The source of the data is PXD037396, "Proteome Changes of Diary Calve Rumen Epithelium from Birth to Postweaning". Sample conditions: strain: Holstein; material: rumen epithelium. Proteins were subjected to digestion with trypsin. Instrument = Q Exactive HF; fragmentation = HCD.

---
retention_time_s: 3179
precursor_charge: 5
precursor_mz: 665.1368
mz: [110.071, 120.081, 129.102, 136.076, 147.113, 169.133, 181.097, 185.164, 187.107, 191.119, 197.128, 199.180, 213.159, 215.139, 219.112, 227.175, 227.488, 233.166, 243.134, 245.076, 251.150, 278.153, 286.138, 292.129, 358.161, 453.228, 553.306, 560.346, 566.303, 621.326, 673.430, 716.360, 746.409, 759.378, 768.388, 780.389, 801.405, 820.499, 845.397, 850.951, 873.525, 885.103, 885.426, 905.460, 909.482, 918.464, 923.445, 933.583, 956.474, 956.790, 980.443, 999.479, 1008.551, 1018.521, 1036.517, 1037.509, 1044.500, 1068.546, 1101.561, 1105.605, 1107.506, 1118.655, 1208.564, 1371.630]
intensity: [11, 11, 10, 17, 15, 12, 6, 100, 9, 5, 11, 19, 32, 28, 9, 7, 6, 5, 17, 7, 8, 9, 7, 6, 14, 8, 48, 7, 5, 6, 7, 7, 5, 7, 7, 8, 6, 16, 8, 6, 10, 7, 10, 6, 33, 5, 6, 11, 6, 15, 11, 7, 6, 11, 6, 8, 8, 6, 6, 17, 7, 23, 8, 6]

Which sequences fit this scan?
VILEDVAMLHIKPDQFTYTSDHFETIMK (prob. 0.99)

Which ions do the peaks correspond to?
imm. H = 110.071, imm. F = 120.081, y1-H2O = 129.102, imm. Y = 136.076, y1 = 147.113, a2 = 185.164, b2 = 213.159, y2 = 278.153, internal DVA = 286.138, internal LED = 358.161, y7++ = 453.228, y5 = 621.326, y6 = 768.388, y22+++ = 885.103, y7 = 905.460, y24+++ = 956.474, y16++ = 980.443, y25+++ = 999.479, y17++ = 1044.500, y9 = 1107.506, y10 = 1208.564, y11 = 1371.630

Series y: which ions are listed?
y1, y2, y5, y6, y7, y9, y10, y11, y16, y17, y22, y24 and y25.

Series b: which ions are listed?
b2.

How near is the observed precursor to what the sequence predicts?
The calculated m/z equals 665.1365; accordingly, the error equals +0.4 ppm.

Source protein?
Bifunctional glutamate/proline--tRNA ligase (EPRS1, A0AAA9TMZ2), residues 251 to 278.